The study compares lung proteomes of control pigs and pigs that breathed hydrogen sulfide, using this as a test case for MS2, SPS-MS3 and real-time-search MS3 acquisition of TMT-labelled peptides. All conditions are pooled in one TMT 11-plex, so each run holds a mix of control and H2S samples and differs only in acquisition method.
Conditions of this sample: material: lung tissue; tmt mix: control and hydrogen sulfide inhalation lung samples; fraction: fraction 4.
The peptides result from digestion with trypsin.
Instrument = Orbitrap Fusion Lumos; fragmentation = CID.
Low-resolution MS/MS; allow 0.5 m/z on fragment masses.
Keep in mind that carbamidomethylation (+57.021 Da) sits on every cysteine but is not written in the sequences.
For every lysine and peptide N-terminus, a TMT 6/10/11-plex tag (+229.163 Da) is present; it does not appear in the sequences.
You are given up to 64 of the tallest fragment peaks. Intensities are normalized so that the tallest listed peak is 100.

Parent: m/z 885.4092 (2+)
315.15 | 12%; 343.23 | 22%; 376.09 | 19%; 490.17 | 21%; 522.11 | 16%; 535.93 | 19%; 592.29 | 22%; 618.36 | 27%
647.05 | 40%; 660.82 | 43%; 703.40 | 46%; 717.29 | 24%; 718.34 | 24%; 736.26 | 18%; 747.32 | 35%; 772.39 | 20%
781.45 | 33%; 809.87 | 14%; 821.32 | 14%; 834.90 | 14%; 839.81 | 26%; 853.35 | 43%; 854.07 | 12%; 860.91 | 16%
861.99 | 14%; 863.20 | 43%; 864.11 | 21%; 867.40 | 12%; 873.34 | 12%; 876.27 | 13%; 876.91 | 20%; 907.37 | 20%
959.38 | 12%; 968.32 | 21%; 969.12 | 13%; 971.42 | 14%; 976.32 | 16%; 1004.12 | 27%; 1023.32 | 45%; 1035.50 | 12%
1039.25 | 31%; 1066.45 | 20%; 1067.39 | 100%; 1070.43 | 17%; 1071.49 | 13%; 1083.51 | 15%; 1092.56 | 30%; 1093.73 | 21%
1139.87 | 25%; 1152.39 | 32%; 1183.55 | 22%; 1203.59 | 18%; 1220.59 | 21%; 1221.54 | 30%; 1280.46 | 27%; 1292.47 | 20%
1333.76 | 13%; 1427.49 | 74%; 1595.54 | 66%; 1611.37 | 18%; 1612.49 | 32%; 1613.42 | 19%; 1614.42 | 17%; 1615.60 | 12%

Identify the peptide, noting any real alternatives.
LFQECCPQSTDR, probability 99%

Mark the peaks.
315.15 (a1), 343.23 (b1), 490.17 (b2), 618.36 (b3), 703.40 (y6), 747.32 (b4), 863.20 (y7), 864.11 (y7 13C), 876.27 (parent-18^2), 907.37 (b5), 1023.32 (y8), 1067.39 (b6), 1152.39 (y9), 1280.46 (y10), 1292.47 (b8), 1427.49 (y11), 1595.54 (b11)

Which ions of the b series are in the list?
b1, b2, b3, b4, b5, b6, b8 and b11.

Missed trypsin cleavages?
No, none.